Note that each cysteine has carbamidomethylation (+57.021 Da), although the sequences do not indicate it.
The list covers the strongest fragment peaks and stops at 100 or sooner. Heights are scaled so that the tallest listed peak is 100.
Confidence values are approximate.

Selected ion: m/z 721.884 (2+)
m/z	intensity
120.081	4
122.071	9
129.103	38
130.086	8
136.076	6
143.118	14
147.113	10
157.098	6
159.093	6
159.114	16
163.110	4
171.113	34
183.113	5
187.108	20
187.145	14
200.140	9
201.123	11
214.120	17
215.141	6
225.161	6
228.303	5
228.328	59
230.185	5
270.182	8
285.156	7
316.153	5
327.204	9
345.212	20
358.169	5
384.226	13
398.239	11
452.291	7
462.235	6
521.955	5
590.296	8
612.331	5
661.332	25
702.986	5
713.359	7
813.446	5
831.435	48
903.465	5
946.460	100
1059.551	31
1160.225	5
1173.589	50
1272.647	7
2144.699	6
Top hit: VAVNIDGLAQAESR
ID confidence: 99%
Elemental formula: C60H103N19O22; Theoretical neutral mass: 1441.7525 Da; Intensity explained: 56%; Protein: Heme-repressible hemoglobin-binding protein (hgpA, A0AAX2J340); Organism: Kingella kingae; Measured neutral mass: 1441.753 Da; Order not shown by the fragments: V1-A2, G7-L8, A11-R14
Assignments:
462.235	y(4)
590.296	y(5) +Q
661.332	y(6) +A
831.435	y(8) +GL
946.460	y(9) +D
1059.551	y(10) +I
1173.589	y(11) +N
1272.647	y(12) +V
171.113	b(2) +VA
270.182	b(3) +V
384.226	b(4) +N
612.331	b(6) +ID
143.118	a(2)
713.359	prec-NH3++
214.120	int. VN
285.156	int. AVN
327.204	int. VNI
398.239	int. AVNI

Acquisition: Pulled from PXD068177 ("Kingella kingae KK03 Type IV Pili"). The sample under study is from Kingella kingae PYKK081. Conditions of this sample: strain: KK03; genotype: wild type; material: purified type IV pili; medium: chocolate agar. Digestion: trypsin. MS used: Orbitrap Exploris 480.